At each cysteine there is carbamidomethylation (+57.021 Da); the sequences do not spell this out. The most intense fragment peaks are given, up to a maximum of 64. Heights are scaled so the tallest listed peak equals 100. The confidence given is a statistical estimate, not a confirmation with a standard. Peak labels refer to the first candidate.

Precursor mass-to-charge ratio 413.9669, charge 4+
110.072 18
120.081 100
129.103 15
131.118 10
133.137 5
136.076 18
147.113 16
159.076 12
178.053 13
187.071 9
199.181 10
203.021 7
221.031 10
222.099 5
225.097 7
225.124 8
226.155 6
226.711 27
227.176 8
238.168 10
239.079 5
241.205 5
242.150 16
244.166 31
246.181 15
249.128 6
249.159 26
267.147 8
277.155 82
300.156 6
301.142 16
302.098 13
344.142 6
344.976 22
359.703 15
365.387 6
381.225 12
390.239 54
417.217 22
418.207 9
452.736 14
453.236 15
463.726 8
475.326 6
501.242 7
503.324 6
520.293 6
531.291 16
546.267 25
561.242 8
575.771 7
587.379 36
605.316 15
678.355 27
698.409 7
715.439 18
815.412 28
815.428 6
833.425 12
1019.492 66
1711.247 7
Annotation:
147.113  y1
244.166  y2
381.225  y3
605.316  y5
359.703  y6(2+)
833.425  y7
417.217  y7(2+)
452.736  y8(2+)
1019.492  y9
575.771  y10(2+)
277.155  b2
390.239  b3
503.324  b4
129.103  y1-H2O
226.155  y2-H2O
815.412  y7-H2O
501.242  y9-H2O(2+)
249.159  a2
475.326  a4
159.076  int. DA-CO
187.071  int. DA
199.181  int. II-CO
225.097  int. SH
227.176  int. II
300.156  int. ADL
302.098  int. DAD
110.072  imm H
136.076  imm Y
453.236  y8(2+) iso1
Leading candidate: YIIIMDADLSHHPK 99%
Mods: none | Molecular formula: C75H117N19O21S | Backbone bonds with an ion: 11 of 13 | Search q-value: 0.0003 | From protein: Dolichol-phosphate mannosyltransferase subunit 1 (DPM1, O60762) | Residues: 113-126 | Protein's organism: Homo sapiens | Observed mass: 1651.838 Da | Cleavage: one end was not made by the enzyme | Stretches of unproven order: Y1-I2, S10-H11

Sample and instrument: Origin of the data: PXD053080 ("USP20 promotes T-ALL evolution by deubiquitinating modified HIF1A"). The sample derives from Homo sapiens. Sample details: material: cell lysate immunoprecipitate; genotype: USP20-Flag overexpression; treatment: anti-Flag (USP20-Flag) pull-down. The digest was prepared with trypsin. Acquisition instrument: Orbitrap Exploris 480. Processing: isotope clusters collapsed and converted to charge 1; other peaks left as measured.